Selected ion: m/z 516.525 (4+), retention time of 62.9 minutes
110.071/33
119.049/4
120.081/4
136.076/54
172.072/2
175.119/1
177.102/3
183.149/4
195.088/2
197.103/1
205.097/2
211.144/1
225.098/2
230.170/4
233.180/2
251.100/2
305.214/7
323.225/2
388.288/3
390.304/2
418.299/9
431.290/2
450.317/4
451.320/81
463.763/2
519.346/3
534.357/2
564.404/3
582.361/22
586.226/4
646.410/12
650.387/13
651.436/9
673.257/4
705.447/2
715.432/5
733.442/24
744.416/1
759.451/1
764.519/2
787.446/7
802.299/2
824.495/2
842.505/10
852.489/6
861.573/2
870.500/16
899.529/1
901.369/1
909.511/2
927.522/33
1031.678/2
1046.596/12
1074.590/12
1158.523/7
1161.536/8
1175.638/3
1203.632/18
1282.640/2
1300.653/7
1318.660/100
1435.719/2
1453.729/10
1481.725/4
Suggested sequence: (+304.21)-LVESHGFEDYMK(+304.21)
Est. probability: 99%
Chemical formula: C81[13C]14H145N17[15N]4O27S
Protein: Fatty acid-binding protein 5 (Fabp5, P55053)
Protein positions: 13-24
Protein's organism: Rattus norvegicus
Observed mass: 2062.071 Da
Peak identities:
y1: 451.320
y2: 582.361
b1: 418.299
b3: 646.410
b4: 733.442
b5: 870.500
b6: 927.522
b7: 1074.590
b8: 1203.632
b9: 1318.660
b10: 1481.725
b4-H2O: 715.432
b5-H2O: 852.489
b6-H2O: 909.511
b9-H2O: 1300.653
a1: 390.304
a4: 705.447
a5: 842.505
a6: 899.529
a7: 1046.596
a8: 1175.638
a10: 1453.729
GF-CO internal: 177.102
HG internal: 195.088
SH-CO internal: 197.103
GF internal: 205.097
SH internal: 225.098
imm H: 110.071
imm F: 120.081
imm Y: 136.076
cleaved tag: 305.214

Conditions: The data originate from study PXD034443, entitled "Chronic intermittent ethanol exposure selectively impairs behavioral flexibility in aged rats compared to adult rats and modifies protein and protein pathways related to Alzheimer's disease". Biological source: Rattus norvegicus. Sample conditions: material: hippocampus; time: aged (70 weeks old at start); tmt mix: ethanol gavage and water gavage rats; fraction: 1. The digestion used trypsin. Data were collected on Q Exactive HF.